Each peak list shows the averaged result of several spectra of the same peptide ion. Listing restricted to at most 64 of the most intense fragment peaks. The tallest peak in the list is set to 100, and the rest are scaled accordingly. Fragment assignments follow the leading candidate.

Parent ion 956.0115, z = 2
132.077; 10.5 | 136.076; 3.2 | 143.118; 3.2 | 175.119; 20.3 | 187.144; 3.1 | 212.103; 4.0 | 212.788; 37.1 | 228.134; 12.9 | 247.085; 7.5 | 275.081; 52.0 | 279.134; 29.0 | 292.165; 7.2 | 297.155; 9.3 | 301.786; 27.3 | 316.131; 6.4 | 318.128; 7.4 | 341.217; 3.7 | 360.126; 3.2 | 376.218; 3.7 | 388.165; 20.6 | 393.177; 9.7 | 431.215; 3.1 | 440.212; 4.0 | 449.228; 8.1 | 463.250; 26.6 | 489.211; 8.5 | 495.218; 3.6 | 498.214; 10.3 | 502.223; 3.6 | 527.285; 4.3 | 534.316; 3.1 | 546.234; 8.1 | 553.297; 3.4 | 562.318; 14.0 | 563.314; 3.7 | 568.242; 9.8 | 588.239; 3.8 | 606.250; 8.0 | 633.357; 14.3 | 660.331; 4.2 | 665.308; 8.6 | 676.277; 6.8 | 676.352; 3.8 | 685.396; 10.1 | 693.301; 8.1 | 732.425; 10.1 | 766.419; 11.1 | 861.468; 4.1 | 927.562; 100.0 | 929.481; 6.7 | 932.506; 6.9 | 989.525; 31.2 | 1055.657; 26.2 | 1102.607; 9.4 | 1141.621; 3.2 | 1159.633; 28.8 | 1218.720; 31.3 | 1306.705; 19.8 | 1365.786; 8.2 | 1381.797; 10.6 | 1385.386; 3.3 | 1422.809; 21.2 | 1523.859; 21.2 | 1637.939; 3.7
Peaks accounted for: 175.119: y1+ | 927.562: y9+ | 1055.657: y10+ | 1218.720: y11+ | 1365.786: y12+ | 1422.809: y13+ | 1523.859: y14+ | 275.081: b2+ | 388.165: b3+ | 489.211: b4+ | 546.234: b5+ | 693.301: b6+ | 676.277: b6-NH3+ | 247.085: a2+ | 665.308: a6+ | 292.165: int. YK | 527.285: int. PTGGTI | 136.076: immonium Y
Candidates:
  NC[+57.0215]LTGFYKPTGGTILLR (prob. 0.99)
Mods: carbamidomethylation on C2
Elemental formula: C86H139N23O24S
Intensity explained: 44%
Cleavages seen: 8 of 16
Order not shown by the fragments: N1-C2, P9-L16

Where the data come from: Organism of origin: Escherichia coli. Method used for fragmentation: HCD.